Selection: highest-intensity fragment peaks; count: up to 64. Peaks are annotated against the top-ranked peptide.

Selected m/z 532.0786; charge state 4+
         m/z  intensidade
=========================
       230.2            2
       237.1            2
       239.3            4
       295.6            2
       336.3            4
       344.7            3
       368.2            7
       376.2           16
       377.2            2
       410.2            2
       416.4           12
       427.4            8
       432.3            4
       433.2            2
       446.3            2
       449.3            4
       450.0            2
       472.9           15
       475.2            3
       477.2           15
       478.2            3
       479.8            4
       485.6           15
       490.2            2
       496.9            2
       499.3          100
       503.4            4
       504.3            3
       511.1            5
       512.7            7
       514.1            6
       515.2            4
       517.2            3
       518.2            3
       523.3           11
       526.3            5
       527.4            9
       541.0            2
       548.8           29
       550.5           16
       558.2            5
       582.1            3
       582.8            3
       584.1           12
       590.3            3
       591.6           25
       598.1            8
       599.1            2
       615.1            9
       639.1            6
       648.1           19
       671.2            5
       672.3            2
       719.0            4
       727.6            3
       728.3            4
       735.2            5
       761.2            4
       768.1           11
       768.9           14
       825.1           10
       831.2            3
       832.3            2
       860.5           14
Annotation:
376.2: y1
477.2: y2
590.3: y3
527.4: y7++
591.6: y8++
648.1: y9++
485.6: y10+++
523.3: y11+++
558.2: b4
416.4: b6++
472.9: b7++
615.1: b9++
768.9: b12++
825.1: b13++
377.2: y1 13C
478.2: y2 13C
Peptide candidates:
* (tmt)-LSGALC(cam)LQRPPLITK(tmt) (prob. 99%)
Calculated monoisotopic mass: 2124.2859 Da; Matched intensity: 35%; Protein: Large ribosomal subunit protein mL46 (Mrpl46, Q9EQI8); Location: 45-59; Precursor neutral mass: 2124.285 Da

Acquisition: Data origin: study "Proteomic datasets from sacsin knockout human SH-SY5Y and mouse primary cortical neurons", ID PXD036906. The sample material stems from Mus musculus. The peptides come from proteins digested with trypsin. Acquired with CID fragmentation. Fragment tolerance: 0.5 m/z.